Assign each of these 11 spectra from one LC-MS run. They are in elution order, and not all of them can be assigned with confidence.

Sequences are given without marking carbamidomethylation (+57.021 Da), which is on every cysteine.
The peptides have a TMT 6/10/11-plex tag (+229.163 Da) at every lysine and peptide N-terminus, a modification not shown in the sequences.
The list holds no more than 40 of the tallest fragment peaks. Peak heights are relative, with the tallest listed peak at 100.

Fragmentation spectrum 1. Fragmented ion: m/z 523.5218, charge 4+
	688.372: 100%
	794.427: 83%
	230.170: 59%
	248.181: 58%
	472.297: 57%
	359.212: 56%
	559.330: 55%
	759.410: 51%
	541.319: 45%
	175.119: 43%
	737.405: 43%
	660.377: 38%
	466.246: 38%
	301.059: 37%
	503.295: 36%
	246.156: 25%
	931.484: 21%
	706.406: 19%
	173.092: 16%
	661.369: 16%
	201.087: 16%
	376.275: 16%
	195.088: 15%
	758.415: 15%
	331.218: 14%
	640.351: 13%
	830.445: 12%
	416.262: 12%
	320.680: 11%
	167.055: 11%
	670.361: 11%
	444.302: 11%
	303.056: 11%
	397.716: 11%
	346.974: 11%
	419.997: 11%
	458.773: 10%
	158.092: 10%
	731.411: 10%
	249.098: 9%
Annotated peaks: [(158.09, "y1-NH3"), (173.09, "internal EA-CO"), (175.12, "y1"), (195.09, "internal HG"), (201.09, "internal EA"), (230.17, "whole tag"), (246.16, "y2"), (320.68, "y6++"), (331.22, "a1"), (359.21, "b1"), (397.72, "y8++"), (416.26, "y4"), (444.30, "a2"), (466.25, "y9++"), (472.30, "b2"), (503.30, "y5"), (541.32, "b3-H2O"), (559.33, "b3"), (640.35, "y6"), (660.38, "a4"), (670.36, "b4-H2O"), (688.37, "b4"), (731.41, "a5"), (737.41, "y7"), (759.41, "b5"), (794.43, "y8"), (830.45, "b6"), (931.48, "y9")]
Best candidate: ELSEAAEAQHGPHSAVAR via the M+2 peak
P(correct): 99%
Lower-ranked matches: nothing close
Intensity explained: 80% | Residues whose order the peaks leave open: E7-Q9, A15-V16

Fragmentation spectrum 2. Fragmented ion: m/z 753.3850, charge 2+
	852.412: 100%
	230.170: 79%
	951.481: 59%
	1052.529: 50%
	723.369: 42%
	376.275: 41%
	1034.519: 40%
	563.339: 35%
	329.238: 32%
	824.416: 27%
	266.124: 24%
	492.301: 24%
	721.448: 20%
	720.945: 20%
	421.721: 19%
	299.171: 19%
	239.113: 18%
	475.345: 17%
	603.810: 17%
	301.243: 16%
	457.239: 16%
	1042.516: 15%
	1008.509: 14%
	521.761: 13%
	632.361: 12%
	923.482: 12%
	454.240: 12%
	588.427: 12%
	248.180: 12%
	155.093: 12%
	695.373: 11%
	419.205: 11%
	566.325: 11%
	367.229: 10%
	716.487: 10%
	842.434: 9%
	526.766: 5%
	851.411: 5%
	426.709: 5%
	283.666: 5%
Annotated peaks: [(230.17, "whole tag"), (239.11, "internal TH"), (266.12, "internal HQ"), (299.17, "y3-H2O"), (301.24, "a1"), (329.24, "b1"), (454.24, "y4"), (492.30, "b2"), (563.34, "b3"), (695.37, "a4"), (723.37, "b4"), (824.42, "a5"), (852.41, "b5"), (923.48, "a6"), (951.48, "b6"), (1034.52, "b7-H2O"), (1052.53, "b7")]
Best candidate: VYACEVTHQGL
P(correct): 99%
Lower-ranked matches: nothing close
Intensity explained: 66% | Cleavage: one end was not made by the enzyme | Residues whose order the peaks leave open: H8-L11

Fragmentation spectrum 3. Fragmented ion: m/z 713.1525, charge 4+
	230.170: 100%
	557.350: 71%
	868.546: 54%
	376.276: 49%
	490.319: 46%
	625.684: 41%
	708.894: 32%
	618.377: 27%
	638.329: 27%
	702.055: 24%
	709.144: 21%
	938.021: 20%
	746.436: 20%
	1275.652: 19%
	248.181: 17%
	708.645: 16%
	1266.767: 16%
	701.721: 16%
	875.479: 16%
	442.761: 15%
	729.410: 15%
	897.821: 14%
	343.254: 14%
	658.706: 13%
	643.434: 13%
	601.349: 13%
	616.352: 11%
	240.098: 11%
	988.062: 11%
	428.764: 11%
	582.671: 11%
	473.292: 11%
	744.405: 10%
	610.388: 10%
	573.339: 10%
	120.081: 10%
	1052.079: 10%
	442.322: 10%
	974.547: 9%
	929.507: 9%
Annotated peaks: [(120.08, "imm(F)"), (230.17, "whole tag"), (376.28, "y1"), (442.76, "b5++"), (473.29, "y2-NH3"), (490.32, "y2"), (582.67, "b10+++"), (601.35, "y3-NH3"), (610.39, "b3-NH3"), (618.38, "y3"), (625.68, "b11+++"), (638.33, "b8++"), (658.71, "b12+++"), (701.72, "b13+++"), (702.06, "b13+++ iso1"), (708.65, "prec-NH3++++"), (708.89, "prec-NH3++++ iso1"), (709.14, "prec-NH3++++ iso2"), (729.41, "y4-NH3"), (744.41, "b14+++"), (746.44, "y4"), (875.48, "y5"), (929.51, "b11-NH3++"), (938.02, "b11++"), (974.55, "y6"), (1052.08, "b13++"), (1275.65, "b8")]
Best candidate: RLQQEFEDKLEVEQQNK via the M+1 peak
P(correct): 99%
Lower-ranked matches: nothing close
Intensity explained: 70% | Residues whose order the peaks leave open: R1-E5, F6-D8, K9-L10

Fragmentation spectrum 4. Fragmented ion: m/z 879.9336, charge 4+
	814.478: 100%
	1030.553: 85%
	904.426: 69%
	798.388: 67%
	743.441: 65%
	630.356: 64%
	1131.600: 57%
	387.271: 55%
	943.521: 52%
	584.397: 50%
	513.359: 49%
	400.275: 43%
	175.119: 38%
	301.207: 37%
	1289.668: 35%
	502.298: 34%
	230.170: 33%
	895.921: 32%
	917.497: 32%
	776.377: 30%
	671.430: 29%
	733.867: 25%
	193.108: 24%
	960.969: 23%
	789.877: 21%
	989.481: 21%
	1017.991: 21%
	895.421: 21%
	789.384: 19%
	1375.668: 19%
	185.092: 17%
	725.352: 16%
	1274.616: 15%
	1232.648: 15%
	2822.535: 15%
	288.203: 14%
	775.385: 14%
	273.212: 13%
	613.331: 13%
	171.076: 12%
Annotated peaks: [(175.12, "y1"), (230.17, "whole tag"), (273.21, "a1"), (288.20, "y2"), (301.21, "b1"), (387.27, "y3"), (400.28, "b2"), (502.30, "y4"), (513.36, "b3"), (584.40, "b4"), (613.33, "y5-NH3"), (630.36, "y5"), (671.43, "b5"), (743.44, "y6"), (814.48, "y7"), (917.50, "b7"), (943.52, "y8"), (1030.55, "y9"), (1131.60, "y10"), (1232.65, "y11"), (1274.62, "b10"), (1289.67, "y12")]
Best candidate: AVLASMDNENM(+15.99)HTPDIGGQGTTSEAIQDVIR via the M+1 peak
P(correct): 80%
Lower-ranked matches: AVLASMDNENMHTP(+15.99)DIGGQGTTSEAIQDVIR via the M+1 peak (prob. 15%)
These differ only in where the modification sits.

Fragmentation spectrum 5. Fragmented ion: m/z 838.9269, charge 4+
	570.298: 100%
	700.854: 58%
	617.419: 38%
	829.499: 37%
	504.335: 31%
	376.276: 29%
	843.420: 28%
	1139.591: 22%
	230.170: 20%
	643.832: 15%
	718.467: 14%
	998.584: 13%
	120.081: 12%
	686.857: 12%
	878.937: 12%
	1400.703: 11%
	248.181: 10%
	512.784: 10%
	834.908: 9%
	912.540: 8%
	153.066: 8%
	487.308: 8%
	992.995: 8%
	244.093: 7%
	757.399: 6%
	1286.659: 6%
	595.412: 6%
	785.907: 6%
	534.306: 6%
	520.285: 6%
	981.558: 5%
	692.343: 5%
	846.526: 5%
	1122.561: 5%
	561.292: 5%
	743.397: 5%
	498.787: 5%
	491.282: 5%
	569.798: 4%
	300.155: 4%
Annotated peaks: [(120.08, "imm(F)"), (230.17, "whole tag"), (244.09, "internal GDA"), (300.16, "internal DAL"), (376.28, "y1"), (487.31, "y2-NH3"), (504.34, "y2"), (512.78, "b7++"), (561.29, "b8-H2O++"), (570.30, "b8++"), (595.41, "b3-NH3"), (617.42, "y3"), (643.83, "b9++"), (692.34, "b10-NH3++"), (700.85, "b10++"), (718.47, "y4"), (757.40, "b11++"), (785.91, "b12++"), (829.50, "y5-NH3"), (834.91, "b13-NH3++"), (843.42, "b13++"), (846.53, "y5"), (878.94, "b14++"), (993.00, "b16++"), (1122.56, "b8-NH3"), (1139.59, "b8"), (1286.66, "b9"), (1400.70, "b10")]
Best candidate: RLLED(-18.01)GEDFNLGDALDSSNSM(+15.99)QTIQK
P(correct): 40%
Lower-ranked matches: RLLEDGE(-18.01)DFNLGDALDSSNSM(+15.99)QTIQK (prob. 25%); RLLE(-18.01)DGEDFNLGDALDSSNSM(+15.99)QTIQK (prob. 20%)
These differ only in where the modification sits.

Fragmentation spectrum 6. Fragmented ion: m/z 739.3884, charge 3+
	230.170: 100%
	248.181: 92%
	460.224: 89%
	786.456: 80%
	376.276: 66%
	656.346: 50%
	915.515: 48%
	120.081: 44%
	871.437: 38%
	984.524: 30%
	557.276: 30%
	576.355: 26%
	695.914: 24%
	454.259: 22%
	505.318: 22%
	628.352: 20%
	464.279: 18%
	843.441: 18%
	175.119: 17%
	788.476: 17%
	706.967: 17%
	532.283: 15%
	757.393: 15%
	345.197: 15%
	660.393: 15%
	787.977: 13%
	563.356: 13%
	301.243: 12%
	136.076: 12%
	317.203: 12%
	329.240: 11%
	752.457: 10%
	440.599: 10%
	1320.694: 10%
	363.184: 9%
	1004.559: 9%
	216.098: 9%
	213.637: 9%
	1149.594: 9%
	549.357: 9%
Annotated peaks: [(120.08, "imm(F)"), (216.10, "internal TN"), (230.17, "whole tag"), (317.20, "a1"), (345.20, "b1"), (376.28, "y1"), (460.22, "b2"), (505.32, "y2"), (557.28, "b3"), (576.36, "y3"), (628.35, "a4"), (656.35, "b4"), (757.39, "b5"), (786.46, "y5"), (843.44, "a6"), (871.44, "b6"), (915.52, "y6-H2O"), (984.52, "b7"), (1004.56, "y7")]
Best candidate: DDPVTNLNNAFE(-18.01)VAEK
P(correct): 85%
Lower-ranked matches: nothing close
Intensity explained: 66% | Residues whose order the peaks leave open: A10-F11, E12-V13

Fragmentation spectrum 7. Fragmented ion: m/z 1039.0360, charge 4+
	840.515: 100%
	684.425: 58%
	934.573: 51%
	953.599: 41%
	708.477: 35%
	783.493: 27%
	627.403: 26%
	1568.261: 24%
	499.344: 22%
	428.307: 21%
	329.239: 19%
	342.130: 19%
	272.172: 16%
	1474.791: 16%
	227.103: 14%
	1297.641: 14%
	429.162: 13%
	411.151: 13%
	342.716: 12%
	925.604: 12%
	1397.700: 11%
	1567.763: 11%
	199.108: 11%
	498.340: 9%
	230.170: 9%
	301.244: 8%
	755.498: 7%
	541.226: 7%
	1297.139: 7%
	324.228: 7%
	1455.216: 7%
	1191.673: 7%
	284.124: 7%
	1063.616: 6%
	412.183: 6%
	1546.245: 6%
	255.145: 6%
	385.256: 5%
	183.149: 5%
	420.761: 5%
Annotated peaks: [(199.11, "internal PE-CO"), (227.10, "internal PE"), (230.17, "whole tag"), (255.15, "y2-NH3"), (272.17, "y2"), (284.12, "internal PGE"), (301.24, "a1"), (324.23, "internal PIL"), (329.24, "b1"), (342.13, "internal PED"), (385.26, "y3"), (412.18, "internal PGEQ"), (428.31, "b2"), (429.16, "internal PEDS"), (498.34, "y4"), (499.34, "b3"), (541.23, "internal PGEQE"), (627.40, "b4"), (684.43, "b5"), (708.48, "y6"), (755.50, "a6"), (783.49, "b6"), (840.52, "b7"), (925.60, "a8"), (934.57, "y8"), (953.60, "b8"), (1063.62, "y9"), (1191.67, "y10"), (1474.79, "y13")]
Best candidate: VVAQGVGIPEDSIFTM(+15.99)ADRGECVPGEQEPEPILIPR via the M+2 peak
P(correct): 70%
Lower-ranked matches: VVAQGVGIP(+15.99)EDSIFTMADRGECVPGEQEPEPILIPR via the M+2 peak (prob. 15%)
These differ only in where the modification sits.

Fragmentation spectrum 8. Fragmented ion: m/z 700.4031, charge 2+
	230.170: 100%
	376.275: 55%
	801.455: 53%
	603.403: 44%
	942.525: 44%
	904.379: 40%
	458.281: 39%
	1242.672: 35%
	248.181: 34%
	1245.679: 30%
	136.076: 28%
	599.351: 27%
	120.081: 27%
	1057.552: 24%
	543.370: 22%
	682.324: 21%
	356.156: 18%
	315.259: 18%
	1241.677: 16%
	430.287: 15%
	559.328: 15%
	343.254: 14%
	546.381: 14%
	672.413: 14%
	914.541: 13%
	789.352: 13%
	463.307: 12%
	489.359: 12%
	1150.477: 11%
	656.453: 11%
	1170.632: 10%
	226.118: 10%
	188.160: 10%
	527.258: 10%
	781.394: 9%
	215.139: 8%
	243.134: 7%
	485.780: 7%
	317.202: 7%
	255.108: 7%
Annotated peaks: [(230.17, "whole tag"), (255.11, "y2-NH3"), (315.26, "a1"), (343.25, "b1"), (356.16, "y3-NH3"), (430.29, "a2"), (458.28, "b2"), (559.33, "b3"), (599.35, "y5"), (672.41, "b4"), (801.46, "b5"), (914.54, "b6"), (942.53, "y8"), (1057.55, "y9")]
Best candidate: IDTIEIITD(-18.01)R
P(correct): 85%
Lower-ranked matches: nothing close
Intensity explained: 44% | Residues whose order the peaks leave open: I7-R10

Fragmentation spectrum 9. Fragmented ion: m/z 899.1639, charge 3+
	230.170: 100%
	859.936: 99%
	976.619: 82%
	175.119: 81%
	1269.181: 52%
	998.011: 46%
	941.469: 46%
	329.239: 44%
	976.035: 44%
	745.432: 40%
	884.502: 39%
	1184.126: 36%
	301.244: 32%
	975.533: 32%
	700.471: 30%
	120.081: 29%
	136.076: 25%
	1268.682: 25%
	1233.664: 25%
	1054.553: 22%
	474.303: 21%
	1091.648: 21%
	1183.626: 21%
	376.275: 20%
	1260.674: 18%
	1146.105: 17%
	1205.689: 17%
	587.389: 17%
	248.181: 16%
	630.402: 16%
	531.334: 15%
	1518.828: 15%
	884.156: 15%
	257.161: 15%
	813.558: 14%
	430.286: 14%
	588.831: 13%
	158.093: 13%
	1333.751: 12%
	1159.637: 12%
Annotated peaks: [(120.08, "imm(F)"), (136.08, "imm(Y)"), (158.09, "y1-NH3"), (175.12, "y1"), (230.17, "whole tag"), (257.16, "y2-NH3"), (301.24, "a1"), (329.24, "b1"), (430.29, "b2"), (474.30, "y4"), (531.33, "b3"), (587.39, "y5"), (588.83, "b8++"), (630.40, "b4"), (700.47, "y6"), (745.43, "b5"), (813.56, "y7"), (859.94, "b13++"), (884.50, "b6-NH3"), (941.47, "b14++"), (975.53, "y16++"), (976.04, "y16++ iso1"), (976.62, "y8"), (998.01, "b15++"), (1054.55, "b16++"), (1091.65, "y9"), (1146.11, "b18-NH3++"), (1159.64, "b8-NH3"), (1183.63, "y20++"), (1184.13, "y20++ iso1"), (1205.69, "y10"), (1333.75, "y11"), (1518.83, "y13")]
Best candidate: VTTVDRFQGQQNDYILLSLVR via the M+1 peak
P(correct): 99%
Lower-ranked matches: nothing close
Intensity explained: 86% | Residues whose order the peaks leave open: R6-Q8, G9-Q10, S18-V20

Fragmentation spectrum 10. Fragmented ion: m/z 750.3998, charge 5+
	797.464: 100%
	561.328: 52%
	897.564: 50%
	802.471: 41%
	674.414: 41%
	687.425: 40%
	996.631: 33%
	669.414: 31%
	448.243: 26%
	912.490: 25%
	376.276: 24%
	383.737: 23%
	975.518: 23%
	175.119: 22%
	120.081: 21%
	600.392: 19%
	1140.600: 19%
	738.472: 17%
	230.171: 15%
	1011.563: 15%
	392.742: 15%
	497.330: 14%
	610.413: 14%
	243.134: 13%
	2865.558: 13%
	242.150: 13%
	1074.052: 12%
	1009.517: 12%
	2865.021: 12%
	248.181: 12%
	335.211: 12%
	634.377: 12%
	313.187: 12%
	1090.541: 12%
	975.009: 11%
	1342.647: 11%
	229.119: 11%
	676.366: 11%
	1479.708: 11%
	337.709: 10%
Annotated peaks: [(175.12, "y1"), (230.17, "whole tag"), (313.19, "internal AIQ"), (448.24, "b2"), (497.33, "b3-CH4SO"), (561.33, "b3"), (610.41, "b4-CH4SO"), (674.41, "b4"), (676.37, "y5"), (738.47, "b5-CH4SO"), (802.47, "b5"), (975.52, "y8"), (1009.52, "y17++"), (1090.54, "y9")]
Best candidate: M(+15.99)ALIQLGSVEEAIQALIELHNHDLGENHHLR via the M+2 peak
P(correct): 75%
Lower-ranked matches: M(+15.99)ALIQLGSVEEAIQALIELHN(+0.98)HDLGENHHLR via the M+1 peak (prob. 10%)
A deamidated peptide is hard to tell from a heavier isotope of the unmodified one.

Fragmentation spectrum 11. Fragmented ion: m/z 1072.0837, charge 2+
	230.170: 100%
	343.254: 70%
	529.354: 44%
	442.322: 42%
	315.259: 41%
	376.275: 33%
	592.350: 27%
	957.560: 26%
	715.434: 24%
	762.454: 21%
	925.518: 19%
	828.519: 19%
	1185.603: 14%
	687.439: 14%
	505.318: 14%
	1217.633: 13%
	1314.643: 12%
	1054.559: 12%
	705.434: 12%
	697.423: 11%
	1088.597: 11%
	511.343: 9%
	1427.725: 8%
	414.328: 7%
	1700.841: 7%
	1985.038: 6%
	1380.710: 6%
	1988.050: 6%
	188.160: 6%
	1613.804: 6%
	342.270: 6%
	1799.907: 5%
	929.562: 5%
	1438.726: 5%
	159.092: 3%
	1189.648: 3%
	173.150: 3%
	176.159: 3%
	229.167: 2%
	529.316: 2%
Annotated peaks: [(159.09, "imm(W)"), (230.17, "whole tag"), (315.26, "a1"), (343.25, "b1"), (376.28, "y1"), (414.33, "a2"), (442.32, "b2"), (505.32, "y2"), (511.34, "b3-H2O"), (529.35, "b3"), (592.35, "y3"), (687.44, "a4"), (697.42, "b4-H2O"), (705.43, "y4"), (715.43, "b4"), (762.45, "y5"), (828.52, "b5"), (925.52, "y6"), (929.56, "a6"), (957.56, "b6"), (1054.56, "y7"), (1088.60, "b7"), (1185.60, "y8"), (1189.65, "a8"), (1217.63, "b8"), (1314.64, "y9"), (1380.71, "b9"), (1427.73, "y10"), (1613.80, "y11"), (1700.84, "y12"), (1799.91, "y13")]
Best candidate: IVSWLEMEYGLSEK via the M+1 peak
P(correct): 99%
Lower-ranked matches: nothing close
Intensity explained: 94% | Residues whose order the peaks leave open: none

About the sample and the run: Organism: Homo sapiens. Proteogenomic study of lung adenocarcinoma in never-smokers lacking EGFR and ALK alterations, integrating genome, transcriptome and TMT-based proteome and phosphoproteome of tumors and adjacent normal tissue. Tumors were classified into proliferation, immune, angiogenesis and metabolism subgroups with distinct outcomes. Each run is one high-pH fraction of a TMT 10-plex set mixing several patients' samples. Sample conditions: material: lung tissue; clinical group: never-smoker lung adenocarcinoma without EGFR or ALK alteration; extract: tryptic peptides, high-pH reversed-phase fraction, global proteome; fraction: 10. Protein digestion was performed with trypsin. The instrument was Q Exactive, and the fragmentation method was HCD.